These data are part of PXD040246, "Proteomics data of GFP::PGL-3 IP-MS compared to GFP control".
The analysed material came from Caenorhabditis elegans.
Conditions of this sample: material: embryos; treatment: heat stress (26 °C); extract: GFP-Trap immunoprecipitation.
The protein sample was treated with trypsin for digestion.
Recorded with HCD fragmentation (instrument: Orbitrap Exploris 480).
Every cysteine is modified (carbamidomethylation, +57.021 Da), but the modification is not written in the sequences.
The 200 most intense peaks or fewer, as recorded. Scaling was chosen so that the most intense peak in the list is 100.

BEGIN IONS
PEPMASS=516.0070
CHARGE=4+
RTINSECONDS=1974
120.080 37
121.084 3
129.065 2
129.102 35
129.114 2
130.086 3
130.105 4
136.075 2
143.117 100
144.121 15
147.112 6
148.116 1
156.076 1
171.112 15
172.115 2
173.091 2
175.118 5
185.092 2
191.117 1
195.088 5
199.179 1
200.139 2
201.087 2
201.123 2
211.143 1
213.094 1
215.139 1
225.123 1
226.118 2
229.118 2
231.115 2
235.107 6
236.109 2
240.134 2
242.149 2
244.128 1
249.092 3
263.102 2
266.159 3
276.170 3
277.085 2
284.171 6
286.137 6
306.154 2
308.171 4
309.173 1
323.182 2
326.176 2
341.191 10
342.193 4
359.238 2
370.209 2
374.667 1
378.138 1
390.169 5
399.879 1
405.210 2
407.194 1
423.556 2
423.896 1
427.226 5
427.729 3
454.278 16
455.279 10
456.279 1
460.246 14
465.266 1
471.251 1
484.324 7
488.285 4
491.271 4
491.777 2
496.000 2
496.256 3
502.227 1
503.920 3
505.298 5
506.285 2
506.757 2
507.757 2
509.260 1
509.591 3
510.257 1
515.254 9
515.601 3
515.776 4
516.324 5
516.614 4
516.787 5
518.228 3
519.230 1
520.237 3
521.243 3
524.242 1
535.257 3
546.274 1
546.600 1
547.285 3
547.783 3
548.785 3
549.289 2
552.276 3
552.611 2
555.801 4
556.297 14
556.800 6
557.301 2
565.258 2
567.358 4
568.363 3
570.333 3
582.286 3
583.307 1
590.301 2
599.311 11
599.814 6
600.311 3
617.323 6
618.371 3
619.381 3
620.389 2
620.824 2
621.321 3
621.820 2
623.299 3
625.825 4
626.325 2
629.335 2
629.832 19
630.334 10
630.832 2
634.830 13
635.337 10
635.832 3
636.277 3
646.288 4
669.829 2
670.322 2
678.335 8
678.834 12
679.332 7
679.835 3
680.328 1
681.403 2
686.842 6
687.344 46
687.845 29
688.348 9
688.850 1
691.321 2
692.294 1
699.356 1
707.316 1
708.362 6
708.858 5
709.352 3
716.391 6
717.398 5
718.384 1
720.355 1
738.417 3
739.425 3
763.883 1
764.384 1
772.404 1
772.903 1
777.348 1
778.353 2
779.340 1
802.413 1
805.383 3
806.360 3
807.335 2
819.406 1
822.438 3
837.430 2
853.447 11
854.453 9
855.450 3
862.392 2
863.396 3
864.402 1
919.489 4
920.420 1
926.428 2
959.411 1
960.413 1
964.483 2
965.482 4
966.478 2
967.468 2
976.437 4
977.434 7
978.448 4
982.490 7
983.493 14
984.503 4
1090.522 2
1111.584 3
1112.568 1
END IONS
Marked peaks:
immonium F 120.080
immonium F iso1 121.084
immonium R 129.114
y1 175.118
a2 249.092
b2 277.085
y3 359.238
internal LQQ 370.209
b3 390.169
y10 3+ 399.879
y11 3+ 423.556
y7 2+ 427.226
y7 2+ iso1 427.729
y4-NH3 471.251
y4 488.285
y8 2+ 491.271
y8 2+ iso1 491.777
b4 518.228
b4 iso1 519.230
y9 2+ 548.785
y9 2+ iso1 549.289
b5-CH4SO 582.286
y10-H2O 2+ 590.301
y10 2+ 599.311
y10 2+ iso1 599.814
y10 2+ iso2 600.311
y5 617.323
y11-H2O 2+ 625.825
y11-H2O 2+ iso1 626.325
y11 2+ 634.830
y11 2+ iso1 635.337
b5 646.288
y6-NH3 699.356
y12 2+ 708.362
y12 2+ iso1 708.858
y6 716.391
y6 iso1 717.398
y13-NH3 2+ 763.883
y13-NH3 2+ iso1 764.384
y13 2+ 772.404
y13 2+ iso1 772.903
b13-H2O 2+ 778.353
y7 853.447
y7 iso1 854.453
y7 iso2 855.450
Potential peptides:
1. M[+15.9949]ELQQFATDKHVEEALR (confidence 0.99)
Modified residues: oxidation on M1 | Theoretical neutral mass: 2059.9997 Da | Mass error: -0.4 ppm | Matched intensity: 22% | Backbone bonds with an ion: 14 of 16 | Protein's organism: Caenorhabditis elegans | Residues the ladder does not order: M1-E2, A15-L16